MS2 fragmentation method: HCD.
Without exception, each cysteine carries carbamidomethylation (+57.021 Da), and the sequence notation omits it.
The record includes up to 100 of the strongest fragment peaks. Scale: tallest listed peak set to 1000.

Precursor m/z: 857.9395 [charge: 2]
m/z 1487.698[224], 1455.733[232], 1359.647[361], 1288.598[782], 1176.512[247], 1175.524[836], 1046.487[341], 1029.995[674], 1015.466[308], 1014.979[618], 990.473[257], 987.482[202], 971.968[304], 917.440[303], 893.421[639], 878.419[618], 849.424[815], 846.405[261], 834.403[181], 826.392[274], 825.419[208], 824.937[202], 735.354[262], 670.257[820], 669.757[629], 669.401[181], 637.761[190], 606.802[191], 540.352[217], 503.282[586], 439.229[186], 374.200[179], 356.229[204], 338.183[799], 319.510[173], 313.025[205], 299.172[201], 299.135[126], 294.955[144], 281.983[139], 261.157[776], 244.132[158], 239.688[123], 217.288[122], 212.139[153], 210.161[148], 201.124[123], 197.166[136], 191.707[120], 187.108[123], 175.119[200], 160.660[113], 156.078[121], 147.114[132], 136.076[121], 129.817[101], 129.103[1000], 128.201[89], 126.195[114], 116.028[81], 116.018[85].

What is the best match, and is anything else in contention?
KVQALEEANNDLENK
Chance of being right: 99%
Not ruled out: none found

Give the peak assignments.
y1-H2O = 129.103; y10 = 1175.524; precursor-NH3(2+) = 849.424; y11 = 1288.598; y2 = 261.157; y4 = 503.282; y12 = 1359.647; y9 = 1046.487; y8 = 917.440; y13-H2O(2+) = 735.354; y7 = 846.405; y13 = 1487.698; b5 = 540.352; b3 = 356.229; int(VQA) = 299.172; b11(2+) = 606.802; b6 = 669.401; y2-NH3 = 244.132; b2-H2O = 210.161; y1 = 147.114

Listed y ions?
y1, y2, y4, y7, y8, y9, y10, y11, y12 and y13.